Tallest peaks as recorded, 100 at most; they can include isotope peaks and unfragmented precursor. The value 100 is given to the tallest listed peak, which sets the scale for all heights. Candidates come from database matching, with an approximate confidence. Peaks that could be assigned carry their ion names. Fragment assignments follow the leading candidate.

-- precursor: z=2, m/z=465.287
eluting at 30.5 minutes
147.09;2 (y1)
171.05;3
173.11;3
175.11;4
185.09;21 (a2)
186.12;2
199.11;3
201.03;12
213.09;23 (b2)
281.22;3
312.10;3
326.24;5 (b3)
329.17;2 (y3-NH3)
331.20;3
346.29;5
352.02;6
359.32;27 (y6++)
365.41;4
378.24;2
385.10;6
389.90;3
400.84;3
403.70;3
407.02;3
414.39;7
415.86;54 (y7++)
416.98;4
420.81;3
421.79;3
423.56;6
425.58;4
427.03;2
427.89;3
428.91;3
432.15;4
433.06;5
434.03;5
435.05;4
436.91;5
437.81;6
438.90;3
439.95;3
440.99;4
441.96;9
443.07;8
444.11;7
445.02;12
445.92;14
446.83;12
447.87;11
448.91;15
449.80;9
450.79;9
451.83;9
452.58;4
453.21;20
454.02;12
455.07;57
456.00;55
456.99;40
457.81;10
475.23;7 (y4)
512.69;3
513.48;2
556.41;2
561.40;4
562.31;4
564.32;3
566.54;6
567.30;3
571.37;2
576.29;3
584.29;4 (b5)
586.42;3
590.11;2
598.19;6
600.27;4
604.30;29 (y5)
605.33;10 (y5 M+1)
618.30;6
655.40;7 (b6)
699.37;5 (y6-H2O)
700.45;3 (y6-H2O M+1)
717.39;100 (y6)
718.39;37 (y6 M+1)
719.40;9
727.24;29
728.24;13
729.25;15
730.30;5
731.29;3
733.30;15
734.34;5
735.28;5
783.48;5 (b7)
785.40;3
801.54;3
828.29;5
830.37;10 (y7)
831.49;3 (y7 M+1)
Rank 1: VLIEEAKK
Probability correct: 99%
Alternative assignments: none close
Modified residues: none | Monoisotopic mass: 928.5593 Da | Intensity explained: 36% | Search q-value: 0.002 | Cleavage: one end was not made by the enzyme | Order not shown by the fragments: none

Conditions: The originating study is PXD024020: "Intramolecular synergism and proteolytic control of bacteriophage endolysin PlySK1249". The study covers Streptococcus agalactiae FSL S3-026 and Streptococcus dysgalactiae subsp. equisimilis SK1249. Peptidoglycan digests were filtered (5 kDa) and C18-desalted; gel bands and FASP-digested fractions were trypsin-digested. Nano-LC C18 reversed phase, data-dependent HCD on Q Exactive Plus or Orbitrap Fusion. Digestion enzyme: trypsin. Fragment tolerance: 0.5 m/z.